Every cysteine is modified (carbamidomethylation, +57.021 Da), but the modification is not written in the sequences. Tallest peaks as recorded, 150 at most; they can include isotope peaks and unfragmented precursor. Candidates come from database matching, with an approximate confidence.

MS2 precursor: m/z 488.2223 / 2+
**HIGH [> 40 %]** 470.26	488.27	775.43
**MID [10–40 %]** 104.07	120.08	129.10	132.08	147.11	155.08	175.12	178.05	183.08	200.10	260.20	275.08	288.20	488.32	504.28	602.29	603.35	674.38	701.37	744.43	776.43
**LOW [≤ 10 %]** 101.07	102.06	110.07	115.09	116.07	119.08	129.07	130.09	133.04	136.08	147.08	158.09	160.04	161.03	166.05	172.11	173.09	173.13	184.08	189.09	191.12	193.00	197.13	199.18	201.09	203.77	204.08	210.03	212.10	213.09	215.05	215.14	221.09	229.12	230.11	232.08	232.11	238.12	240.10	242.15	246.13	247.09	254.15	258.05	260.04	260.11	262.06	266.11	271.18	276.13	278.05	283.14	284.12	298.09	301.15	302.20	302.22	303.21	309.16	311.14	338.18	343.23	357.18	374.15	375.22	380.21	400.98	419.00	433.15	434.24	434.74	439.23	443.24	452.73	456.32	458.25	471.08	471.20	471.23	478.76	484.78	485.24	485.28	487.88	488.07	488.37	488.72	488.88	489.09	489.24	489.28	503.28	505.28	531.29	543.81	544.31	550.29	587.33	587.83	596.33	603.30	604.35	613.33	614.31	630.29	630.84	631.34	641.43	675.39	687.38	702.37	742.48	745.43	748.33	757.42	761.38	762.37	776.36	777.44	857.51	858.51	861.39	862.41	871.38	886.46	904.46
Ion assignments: y1 +R (175.12), y2 +Y (338.18), y3 +T (439.23), y4 +Y (602.29), y5 +V (701.37), y6 +C (861.39), b2 +NC (275.08), b3 +V (374.15), y1-NH3 (158.09), b2-NH3 (258.05), a2 (247.09), immonium C(cam) (133.04), immonium Y (136.08), y4+i (603.30), y5+i (702.37)
Peptide: NCVYTYR, 99%
PTMs: only the fixed ones | Formula: C42H62N12O13S | Monoisotopic mass: 974.4280 Da | Precursor error: +2.1 ppm | Intensity explained: 13% | Bonds covered: 6 of 6 | Taxon: Homo sapiens | Residues whose order the peaks leave open: none
Another precursor seems to contribute: EASSTQDTGKLPVK (3+, m/z 487.59): y1 (147.11), b2 (201.09), y3 (343.23), y4 (456.32), y6 (641.43), y7 (742.48), y8 (857.51)

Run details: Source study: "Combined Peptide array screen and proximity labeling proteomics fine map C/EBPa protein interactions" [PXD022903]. Organism of origin: Homo sapiens. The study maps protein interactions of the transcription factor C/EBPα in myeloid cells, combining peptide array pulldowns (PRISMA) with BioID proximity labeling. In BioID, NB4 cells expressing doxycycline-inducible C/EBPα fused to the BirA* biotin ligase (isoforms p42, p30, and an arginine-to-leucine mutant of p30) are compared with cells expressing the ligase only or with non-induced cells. Digestion enzyme: trypsin. The peptide ions were fragmented by HCD.